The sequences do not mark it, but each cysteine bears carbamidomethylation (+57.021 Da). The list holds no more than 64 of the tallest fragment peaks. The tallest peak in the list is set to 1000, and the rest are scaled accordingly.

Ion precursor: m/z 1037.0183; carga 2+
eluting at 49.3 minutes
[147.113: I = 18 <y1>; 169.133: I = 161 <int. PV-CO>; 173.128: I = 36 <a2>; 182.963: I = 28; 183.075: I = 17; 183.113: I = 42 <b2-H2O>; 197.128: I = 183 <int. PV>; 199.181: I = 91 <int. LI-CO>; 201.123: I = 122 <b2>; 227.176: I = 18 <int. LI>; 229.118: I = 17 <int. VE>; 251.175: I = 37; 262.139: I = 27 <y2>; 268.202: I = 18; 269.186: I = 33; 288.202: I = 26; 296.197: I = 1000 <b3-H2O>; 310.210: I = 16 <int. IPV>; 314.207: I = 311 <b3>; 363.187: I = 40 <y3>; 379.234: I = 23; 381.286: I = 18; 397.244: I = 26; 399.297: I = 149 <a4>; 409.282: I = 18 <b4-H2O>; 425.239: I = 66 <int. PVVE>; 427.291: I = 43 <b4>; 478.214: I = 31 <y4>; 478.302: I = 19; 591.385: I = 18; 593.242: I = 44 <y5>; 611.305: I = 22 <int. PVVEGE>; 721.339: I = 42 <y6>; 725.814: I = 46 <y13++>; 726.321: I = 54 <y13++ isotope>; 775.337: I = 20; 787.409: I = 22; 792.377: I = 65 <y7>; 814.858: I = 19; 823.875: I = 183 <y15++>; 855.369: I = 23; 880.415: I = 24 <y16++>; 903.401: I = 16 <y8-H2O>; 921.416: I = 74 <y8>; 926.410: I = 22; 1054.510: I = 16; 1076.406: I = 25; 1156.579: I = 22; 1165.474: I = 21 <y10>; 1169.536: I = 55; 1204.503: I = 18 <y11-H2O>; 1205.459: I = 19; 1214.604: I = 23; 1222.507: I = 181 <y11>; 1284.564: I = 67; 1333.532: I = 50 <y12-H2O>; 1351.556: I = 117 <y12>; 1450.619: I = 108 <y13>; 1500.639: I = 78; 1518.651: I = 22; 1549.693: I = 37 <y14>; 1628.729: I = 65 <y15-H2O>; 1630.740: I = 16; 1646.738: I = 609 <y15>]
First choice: LSLIPVVEGEDEAKDDTDK
Confidence: 0.99
PTMs: none | Elemental formula: C88H145N21O36 | Calculated mass: 2072.0161 Da | Backbone bonds with an ion: 16 of 18 | Observed mass: 2072.022 Da | Order not fixed by the main ion series: L1-S2, E10-D11

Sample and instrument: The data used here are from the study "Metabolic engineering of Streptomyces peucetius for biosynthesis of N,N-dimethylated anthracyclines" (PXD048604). This sample is of Streptomyces peucetius subsp. caesius origin. Proteins were cut into peptides with trypsin. Spectra from Q Exactive HF, fragmentation method HCD.